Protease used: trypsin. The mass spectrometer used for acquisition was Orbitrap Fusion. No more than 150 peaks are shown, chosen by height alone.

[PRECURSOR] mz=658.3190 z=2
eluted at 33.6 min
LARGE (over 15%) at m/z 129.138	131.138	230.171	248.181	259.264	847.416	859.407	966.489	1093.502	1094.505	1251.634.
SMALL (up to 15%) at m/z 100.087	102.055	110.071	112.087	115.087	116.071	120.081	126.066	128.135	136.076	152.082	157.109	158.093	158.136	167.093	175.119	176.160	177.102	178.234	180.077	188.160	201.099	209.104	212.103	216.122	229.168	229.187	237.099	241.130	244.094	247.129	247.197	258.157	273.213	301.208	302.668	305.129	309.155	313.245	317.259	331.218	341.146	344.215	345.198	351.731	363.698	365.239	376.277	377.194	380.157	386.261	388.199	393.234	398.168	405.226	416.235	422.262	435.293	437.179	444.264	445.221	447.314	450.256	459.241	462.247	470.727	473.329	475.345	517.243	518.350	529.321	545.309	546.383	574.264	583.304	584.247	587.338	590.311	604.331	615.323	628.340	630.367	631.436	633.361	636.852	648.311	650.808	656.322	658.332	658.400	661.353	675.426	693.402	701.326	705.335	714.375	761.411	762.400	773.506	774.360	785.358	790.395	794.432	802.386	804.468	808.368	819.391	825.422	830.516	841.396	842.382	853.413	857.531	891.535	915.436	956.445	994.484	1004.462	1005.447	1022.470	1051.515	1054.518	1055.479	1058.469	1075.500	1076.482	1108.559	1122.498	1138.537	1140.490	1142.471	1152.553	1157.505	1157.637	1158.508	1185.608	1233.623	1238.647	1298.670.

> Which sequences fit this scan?
[+229.1629]-YGPGGEGFM[+15.9949]R
Estimated confidence: near certain

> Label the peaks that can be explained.
131.138 -> tag reporter | 129.138 -> tag reporter | 230.171 -> cleaved tag | 966.489 -> a8 | 859.407 -> y9-CH4SO | 847.416 -> b7 | 365.239 -> a1 | 175.119 -> y1 | 393.234 -> b1 | 462.247 -> y4-CH4SO | 790.395 -> b6 | 802.386 -> y8-CH4SO | 994.484 -> b8 | 450.256 -> b2 | 120.081 -> imm. F | 762.400 -> a6 | 661.353 -> b5 | 136.076 -> imm. Y | 158.093 -> y1-NH3 | 604.331 -> b4 | 112.087 -> imm. R-NH3 | 648.311 -> y6-CH4SO | 705.335 -> y7-CH4SO | 128.135 -> tag reporter | 157.109 -> y1-H2O | 258.157 -> y2-CH4SO | 102.055 -> imm. E | 422.262 -> a2 | 633.361 -> a5 | 405.226 -> y3-CH4SO | 305.129 -> y2-NH3

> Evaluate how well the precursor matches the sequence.
+0.4 ppm, based on a calculated m/z of 658.3188.

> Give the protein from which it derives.
Cystathionine beta-lyase PatB (patB, Q08432), residues 356 to 365.

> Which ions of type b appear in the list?
b1, b2, b4, b5, b6, b7 and b8.

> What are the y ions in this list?
y1.